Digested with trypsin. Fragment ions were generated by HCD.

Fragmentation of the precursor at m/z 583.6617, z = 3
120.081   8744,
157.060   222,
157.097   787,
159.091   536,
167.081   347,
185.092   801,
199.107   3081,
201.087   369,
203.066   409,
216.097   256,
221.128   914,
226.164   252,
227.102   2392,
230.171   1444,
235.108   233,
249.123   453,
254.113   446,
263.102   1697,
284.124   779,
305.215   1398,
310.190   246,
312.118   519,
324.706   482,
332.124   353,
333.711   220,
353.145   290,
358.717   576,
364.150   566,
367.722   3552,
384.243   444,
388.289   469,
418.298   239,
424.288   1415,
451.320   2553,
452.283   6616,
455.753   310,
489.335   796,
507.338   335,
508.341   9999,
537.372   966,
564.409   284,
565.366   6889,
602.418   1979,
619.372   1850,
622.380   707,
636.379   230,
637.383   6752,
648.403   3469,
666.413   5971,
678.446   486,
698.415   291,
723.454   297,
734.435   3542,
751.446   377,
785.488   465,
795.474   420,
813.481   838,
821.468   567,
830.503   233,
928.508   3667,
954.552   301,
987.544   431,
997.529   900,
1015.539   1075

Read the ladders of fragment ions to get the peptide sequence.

The neutral mass is 1747.963 Da for the 3+ precursor at m/z 583.6617.

Series: y; read from: C-terminus; start: water plus a proton (19.018):
y1 451.320: +432.302 = K(+304.21)
y2 508.341: +57.021 = G
y3 637.383: +129.042 = E
y4 734.435: +97.052 = P
y5 821.468: +87.033 = S
Delta (MH+ - last y): 927.50 = residues left unassigned

b ladder, read from the N-terminal end, beginning with a proton (1.007):
b1 452.283: +451.276 = F with the terminal +304.21
b2 565.366: +113.083 = L/I
b3 666.413: +101.047 = T
b4 813.481: +147.068 = F
b5 928.508: +115.027 = D
b6 1015.539: +87.031 = S

Calculated mass 1747.964 Da; matched peptide [TMTpro]-FLTFDSPEGK[TMTpro]. Caveat: nothing in these steps tells L from I.

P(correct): 99%
Labelled peaks: 508.341 y2 | 120.081 imm F | 565.366 b2 | 637.383 y3 | 452.283 b1 | 666.413 b3 | 928.508 b5 | 367.722 y4 2+ | 734.435 y4 | 648.403 b3-H2O | 199.107 int PE-CO | 451.320 y1 | 227.102 int PE | 619.372 y3-H2O | 263.102 int FD | 424.288 a1 | 305.215 cleaved tag | 1015.539 b6 | 537.372 a2 | 221.128 int TF-CO | 997.529 b6-H2O | 813.481 b4 | 185.092 int SP | 157.097 int SP-CO | 284.124 int PEG | 358.717 y4-H2O 2+ | 821.468 y5 | 364.150 int TFD | 785.488 a4 | 249.123 int TF | 987.544 a6 | 795.474 b4-H2O | 203.066 int DS | 167.081 int SP-H2O | 226.164 y1 2+ | 310.190 y3-H2O 2+ | 235.108 int FD-CO